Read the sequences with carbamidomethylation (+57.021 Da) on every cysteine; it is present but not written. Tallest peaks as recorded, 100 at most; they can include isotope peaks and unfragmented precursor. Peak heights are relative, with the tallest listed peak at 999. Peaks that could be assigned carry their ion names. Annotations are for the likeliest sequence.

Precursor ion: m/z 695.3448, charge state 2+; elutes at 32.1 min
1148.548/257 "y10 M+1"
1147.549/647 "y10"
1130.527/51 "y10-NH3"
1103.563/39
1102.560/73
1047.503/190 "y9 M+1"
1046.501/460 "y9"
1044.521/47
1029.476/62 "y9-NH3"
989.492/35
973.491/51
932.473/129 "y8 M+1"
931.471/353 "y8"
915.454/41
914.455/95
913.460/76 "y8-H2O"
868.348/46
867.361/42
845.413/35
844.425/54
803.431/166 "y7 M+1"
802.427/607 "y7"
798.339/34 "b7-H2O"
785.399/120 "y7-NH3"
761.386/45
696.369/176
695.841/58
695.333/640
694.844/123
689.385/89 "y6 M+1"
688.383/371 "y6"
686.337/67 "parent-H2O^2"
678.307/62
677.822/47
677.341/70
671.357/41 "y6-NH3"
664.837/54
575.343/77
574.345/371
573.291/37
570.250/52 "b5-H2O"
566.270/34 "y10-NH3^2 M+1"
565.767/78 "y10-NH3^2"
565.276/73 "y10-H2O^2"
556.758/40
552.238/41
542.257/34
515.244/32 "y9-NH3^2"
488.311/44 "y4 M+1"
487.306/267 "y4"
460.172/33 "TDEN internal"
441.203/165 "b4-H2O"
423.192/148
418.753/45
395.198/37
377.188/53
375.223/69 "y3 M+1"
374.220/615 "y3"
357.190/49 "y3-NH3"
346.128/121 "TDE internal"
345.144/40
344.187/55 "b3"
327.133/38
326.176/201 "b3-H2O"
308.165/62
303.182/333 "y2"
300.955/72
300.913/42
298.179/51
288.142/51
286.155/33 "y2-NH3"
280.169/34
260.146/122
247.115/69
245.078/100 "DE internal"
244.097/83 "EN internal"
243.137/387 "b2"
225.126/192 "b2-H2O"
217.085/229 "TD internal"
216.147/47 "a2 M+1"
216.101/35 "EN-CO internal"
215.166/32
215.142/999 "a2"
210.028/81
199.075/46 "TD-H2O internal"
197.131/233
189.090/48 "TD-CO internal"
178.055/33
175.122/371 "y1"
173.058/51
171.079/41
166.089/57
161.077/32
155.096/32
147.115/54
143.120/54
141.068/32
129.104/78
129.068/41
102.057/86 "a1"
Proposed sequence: ELTDENNSLAQR
Estimated confidence: very strong
Alternative assignments: none found
Formula: C55H92N18O24
Monoisotopic mass: 1388.6532 Da
Explained intensity: 67%
Bond coverage: 9 of 11
Source protein: Chromosome partition protein Smc (smc, A0A2X0QQ28)
Position in protein: 758-769
Precursor neutral mass: 1388.675 Da
Order taken from the database: E1-L2, N7-S8

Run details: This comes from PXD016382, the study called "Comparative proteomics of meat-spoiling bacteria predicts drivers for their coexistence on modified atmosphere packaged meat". The sample: material: bacterial cells; medium: meat simulation medium; time: exponential growth phase. Proteolytic enzyme: trypsin. How were the spectra acquired? On Q Exactive HF-X, using HCD.